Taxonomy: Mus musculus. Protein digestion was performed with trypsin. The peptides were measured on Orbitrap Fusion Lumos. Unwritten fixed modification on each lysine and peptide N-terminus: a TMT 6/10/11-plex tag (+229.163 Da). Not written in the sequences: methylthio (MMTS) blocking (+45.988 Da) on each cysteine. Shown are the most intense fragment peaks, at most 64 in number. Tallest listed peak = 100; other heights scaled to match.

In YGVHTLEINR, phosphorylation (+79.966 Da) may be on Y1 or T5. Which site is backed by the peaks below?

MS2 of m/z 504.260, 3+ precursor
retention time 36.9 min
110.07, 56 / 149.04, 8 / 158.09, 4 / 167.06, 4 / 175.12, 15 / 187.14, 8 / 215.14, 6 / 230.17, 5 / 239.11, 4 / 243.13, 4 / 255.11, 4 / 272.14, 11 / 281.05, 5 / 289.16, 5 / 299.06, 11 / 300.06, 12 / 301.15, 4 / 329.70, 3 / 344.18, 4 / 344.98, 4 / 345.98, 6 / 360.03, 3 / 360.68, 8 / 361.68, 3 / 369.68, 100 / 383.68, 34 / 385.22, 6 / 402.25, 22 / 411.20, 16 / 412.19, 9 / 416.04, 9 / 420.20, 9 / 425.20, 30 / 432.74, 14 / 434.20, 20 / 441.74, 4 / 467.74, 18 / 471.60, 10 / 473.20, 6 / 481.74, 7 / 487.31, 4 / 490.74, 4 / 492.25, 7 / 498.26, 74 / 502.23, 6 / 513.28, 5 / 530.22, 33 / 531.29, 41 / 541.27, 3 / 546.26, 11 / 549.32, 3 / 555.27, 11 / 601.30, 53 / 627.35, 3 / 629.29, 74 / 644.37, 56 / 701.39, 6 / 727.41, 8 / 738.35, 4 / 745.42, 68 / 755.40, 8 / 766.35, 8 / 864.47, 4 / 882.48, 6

Modification site Y1, peptide Y[Phospho]GVHTLEINR. The observation of b4^2 at 383.68, b3 at 629.29 and y6 at 745.42 is consistent with Y1 and inconsistent with T5.

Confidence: 99%
Peak labels:
imm(H)	110.07
y1-17	158.09
y1	175.12
internal-TL-28	187.14
internal-TL	215.14
tag ion	230.17
internal-HT	239.11
internal-LE	243.13
y2-17	272.14
y2	289.16
internal-TLE	344.18
b4^2	383.68
y3-17	385.22
y3	402.25
b5-18^2	425.20
y7-18^2	432.74
b5^2	434.20
y7^2	441.74
prec-98^3	471.60
b1	473.20
b6-18^2	481.74
b6^2	490.74
prec-18^3	498.26
a2	502.23
y4-18	513.28
b2	530.22
y4	531.29
b7-18^2	546.26
b7^2	555.27
a3	601.30
y5-17	627.35
b3	629.29
y5	644.37
y6-18	727.41
a4	738.35
y6	745.42
b4	766.35
y7-18	864.47
y7	882.48